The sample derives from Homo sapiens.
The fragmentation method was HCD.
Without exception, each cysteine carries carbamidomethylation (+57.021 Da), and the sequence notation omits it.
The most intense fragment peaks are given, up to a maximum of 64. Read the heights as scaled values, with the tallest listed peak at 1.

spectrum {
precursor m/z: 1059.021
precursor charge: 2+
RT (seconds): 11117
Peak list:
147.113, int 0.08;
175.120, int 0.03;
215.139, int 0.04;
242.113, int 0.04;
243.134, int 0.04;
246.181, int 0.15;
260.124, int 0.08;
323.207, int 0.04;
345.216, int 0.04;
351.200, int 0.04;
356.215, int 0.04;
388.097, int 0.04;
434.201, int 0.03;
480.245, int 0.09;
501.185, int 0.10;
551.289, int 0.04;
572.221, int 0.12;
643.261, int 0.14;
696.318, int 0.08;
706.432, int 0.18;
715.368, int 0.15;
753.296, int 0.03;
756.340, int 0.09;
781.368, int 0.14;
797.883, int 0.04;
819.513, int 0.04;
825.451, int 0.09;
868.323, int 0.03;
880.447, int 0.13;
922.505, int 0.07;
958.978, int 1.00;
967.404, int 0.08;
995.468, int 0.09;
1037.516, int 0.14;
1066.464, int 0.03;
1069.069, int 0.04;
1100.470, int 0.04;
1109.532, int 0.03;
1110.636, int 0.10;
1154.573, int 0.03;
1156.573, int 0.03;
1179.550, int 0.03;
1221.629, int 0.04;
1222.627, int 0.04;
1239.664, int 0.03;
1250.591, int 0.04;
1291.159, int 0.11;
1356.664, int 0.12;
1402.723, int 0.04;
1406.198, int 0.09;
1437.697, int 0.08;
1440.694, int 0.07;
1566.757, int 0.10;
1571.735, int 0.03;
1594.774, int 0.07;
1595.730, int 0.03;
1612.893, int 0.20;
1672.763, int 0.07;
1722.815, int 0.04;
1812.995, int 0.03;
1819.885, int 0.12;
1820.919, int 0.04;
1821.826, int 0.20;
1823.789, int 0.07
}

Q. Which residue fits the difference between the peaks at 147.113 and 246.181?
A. The gap equals 99.068 and corresponds to valine (V), which has a residue mass of 99.068.

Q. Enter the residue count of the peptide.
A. Peptide length = 20 residues.

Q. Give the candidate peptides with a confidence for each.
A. EAPPGVETDLIDVGFTDDVK
Confidence in the match: firm, 99%
Could also be: none in contention

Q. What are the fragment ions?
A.
147.113 y1
246.181 y2
880.447 y8
995.468 y9
1221.629 y11
1437.697 y13
1566.757 y14
1722.815 y16
1819.885 y17
958.978 y18++
551.289 b6
781.368 b8
434.201 b5-H2O
351.200 internal PPGV
480.245 internal PPGVE
1222.627 y11 isotope

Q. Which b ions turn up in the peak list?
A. b6 and b8.

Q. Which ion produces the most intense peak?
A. The peak at m/z 958.978 belongs to y18++, i.e. the last 18 residues (PPGVETDLIDVGFTDDVK), charge 2+.

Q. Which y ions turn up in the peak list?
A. y1, y2, y8, y9, y11, y13, y14, y16, y17 and y18.